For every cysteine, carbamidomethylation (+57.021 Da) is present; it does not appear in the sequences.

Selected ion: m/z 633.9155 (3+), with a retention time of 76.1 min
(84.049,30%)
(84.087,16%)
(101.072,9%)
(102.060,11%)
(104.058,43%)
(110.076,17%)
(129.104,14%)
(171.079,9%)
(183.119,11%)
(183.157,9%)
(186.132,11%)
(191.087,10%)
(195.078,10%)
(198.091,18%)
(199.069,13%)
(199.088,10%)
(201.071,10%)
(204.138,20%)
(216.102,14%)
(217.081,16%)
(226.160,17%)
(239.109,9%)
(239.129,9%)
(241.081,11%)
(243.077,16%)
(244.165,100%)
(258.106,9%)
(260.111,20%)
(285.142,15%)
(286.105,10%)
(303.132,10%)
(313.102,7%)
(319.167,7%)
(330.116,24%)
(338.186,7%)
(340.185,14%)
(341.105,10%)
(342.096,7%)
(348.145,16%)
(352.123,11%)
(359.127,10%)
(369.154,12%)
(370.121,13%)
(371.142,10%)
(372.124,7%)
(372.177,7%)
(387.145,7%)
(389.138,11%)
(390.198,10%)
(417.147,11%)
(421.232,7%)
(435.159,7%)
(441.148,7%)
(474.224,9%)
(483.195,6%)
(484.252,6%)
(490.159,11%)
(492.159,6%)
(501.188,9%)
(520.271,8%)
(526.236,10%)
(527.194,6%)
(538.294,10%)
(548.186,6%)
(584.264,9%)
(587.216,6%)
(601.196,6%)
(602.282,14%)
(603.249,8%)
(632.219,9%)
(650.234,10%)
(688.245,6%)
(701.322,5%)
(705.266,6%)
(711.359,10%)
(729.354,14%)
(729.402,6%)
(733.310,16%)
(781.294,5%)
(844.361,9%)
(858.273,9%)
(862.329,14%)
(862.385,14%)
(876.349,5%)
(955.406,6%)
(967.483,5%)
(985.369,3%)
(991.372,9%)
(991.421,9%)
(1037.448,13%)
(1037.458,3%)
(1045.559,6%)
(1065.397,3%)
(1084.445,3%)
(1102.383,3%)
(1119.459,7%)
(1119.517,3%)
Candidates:
- MSESQSMQEEMQDDPK: very high, 99%
Formula: C73H118N20O33S3 | Theoretical neutral mass: 1898.7332 Da | Share of listed intensity explained: 26% | Cleavages seen: 8 of 15 | Order not fixed by the main ion series: M1-S4, Q5-S6, P15-K16
Peak assignments: 101.072 immonium Q, 129.104 y1-H2O, 191.087 a2, 201.071 b2-H2O, 244.165 y2, 303.132 internal-SQS, 330.116 b3-H2O, 417.147 b4-H2O, 435.159 b4, 474.224 y4, 584.264 y5-H2O, 602.282 y5, 650.234 b6, 733.310 y6, 781.294 b7, 844.361 y7-H2O, 876.349 y15-NH3^2+, 991.421 y8, 1119.459 y9

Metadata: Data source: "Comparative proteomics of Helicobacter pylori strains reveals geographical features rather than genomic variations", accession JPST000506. Experimental condition: organism: Helicobacter pylori. Digestion of the proteins employed trypsin.